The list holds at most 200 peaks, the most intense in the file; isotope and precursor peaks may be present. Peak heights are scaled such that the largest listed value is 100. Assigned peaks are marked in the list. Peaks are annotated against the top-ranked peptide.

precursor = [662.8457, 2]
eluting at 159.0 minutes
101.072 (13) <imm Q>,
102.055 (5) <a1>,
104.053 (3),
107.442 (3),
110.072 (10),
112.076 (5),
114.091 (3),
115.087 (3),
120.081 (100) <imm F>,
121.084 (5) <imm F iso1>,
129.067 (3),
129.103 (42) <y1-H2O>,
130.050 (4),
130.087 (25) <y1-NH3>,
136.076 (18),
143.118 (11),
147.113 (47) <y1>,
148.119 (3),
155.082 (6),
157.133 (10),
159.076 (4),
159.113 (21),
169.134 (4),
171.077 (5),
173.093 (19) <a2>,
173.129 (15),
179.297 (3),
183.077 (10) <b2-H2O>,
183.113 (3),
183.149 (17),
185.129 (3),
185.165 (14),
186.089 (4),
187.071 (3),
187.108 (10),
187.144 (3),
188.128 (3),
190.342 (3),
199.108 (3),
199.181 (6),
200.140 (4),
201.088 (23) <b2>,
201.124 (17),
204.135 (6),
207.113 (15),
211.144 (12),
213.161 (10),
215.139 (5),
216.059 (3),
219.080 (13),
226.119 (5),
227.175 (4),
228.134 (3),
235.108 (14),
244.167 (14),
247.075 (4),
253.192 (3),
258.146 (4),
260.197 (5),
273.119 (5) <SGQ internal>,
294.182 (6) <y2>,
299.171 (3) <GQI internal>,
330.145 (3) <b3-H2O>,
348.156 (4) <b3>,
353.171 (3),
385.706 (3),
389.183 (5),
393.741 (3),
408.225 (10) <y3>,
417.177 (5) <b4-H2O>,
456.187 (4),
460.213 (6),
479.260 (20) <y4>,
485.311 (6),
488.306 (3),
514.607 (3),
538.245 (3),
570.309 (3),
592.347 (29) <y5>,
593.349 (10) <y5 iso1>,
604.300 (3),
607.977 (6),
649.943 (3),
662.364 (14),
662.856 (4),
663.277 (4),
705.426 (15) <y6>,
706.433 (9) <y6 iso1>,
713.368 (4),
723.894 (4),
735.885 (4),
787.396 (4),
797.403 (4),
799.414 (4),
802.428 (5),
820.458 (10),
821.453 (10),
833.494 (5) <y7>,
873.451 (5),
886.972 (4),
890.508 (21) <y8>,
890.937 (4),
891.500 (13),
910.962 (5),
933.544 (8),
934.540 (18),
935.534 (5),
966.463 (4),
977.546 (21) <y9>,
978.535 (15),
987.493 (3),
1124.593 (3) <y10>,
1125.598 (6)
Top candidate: EAFSGQILANFK (good, 90%)
Mods: none
Error: -4.1 ppm
Intensity explained: 45%
Species: Homo sapiens
Precursor neutral mass: 1323.677 Da

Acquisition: Origin (species): Homo sapiens. The technique used to fragment the peptides was HCD.